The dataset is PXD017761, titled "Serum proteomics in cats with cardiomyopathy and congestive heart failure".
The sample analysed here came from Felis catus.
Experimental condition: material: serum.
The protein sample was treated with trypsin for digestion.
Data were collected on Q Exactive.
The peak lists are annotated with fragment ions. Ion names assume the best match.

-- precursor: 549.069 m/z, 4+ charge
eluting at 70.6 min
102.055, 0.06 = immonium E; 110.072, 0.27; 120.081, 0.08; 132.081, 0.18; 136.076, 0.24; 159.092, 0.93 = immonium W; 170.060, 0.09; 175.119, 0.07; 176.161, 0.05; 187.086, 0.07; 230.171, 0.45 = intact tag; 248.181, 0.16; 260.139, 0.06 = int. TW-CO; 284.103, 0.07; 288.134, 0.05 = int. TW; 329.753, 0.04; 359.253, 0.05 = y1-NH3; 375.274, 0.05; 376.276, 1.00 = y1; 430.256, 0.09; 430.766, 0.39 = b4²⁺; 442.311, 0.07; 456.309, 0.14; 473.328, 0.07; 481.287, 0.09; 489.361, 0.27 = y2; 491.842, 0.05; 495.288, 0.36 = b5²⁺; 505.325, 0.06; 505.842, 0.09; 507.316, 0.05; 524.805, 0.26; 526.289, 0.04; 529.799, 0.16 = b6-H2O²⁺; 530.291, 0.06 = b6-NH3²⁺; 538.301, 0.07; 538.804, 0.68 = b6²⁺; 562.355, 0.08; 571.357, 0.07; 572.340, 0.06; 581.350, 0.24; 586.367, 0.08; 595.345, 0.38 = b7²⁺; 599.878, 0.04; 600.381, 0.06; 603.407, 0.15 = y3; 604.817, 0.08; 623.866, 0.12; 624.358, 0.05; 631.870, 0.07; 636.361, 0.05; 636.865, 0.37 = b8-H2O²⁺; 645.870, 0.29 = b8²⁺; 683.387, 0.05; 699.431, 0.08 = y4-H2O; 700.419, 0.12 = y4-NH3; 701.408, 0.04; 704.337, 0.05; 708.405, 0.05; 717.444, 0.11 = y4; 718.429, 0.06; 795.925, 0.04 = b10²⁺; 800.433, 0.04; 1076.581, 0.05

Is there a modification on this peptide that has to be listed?
Yes, the peptide bears a TMT 6/10/11-plex tag on the N-terminus, a TMT 6/10/11-plex tag on K1 and a TMT 6/10/11-plex tag on K13.

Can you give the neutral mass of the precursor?
With 1.00728 as the proton mass, (m/z − 1.00728) × 4 = 2192.247 Da.

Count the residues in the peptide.
A total of 13 residues.

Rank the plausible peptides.
(+229.16)-K(+229.16)SADESLTWNNLK(+229.16)
P(correct): 0.99
Close rivals: n/a

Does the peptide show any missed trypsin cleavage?
Yes, 1: after K1.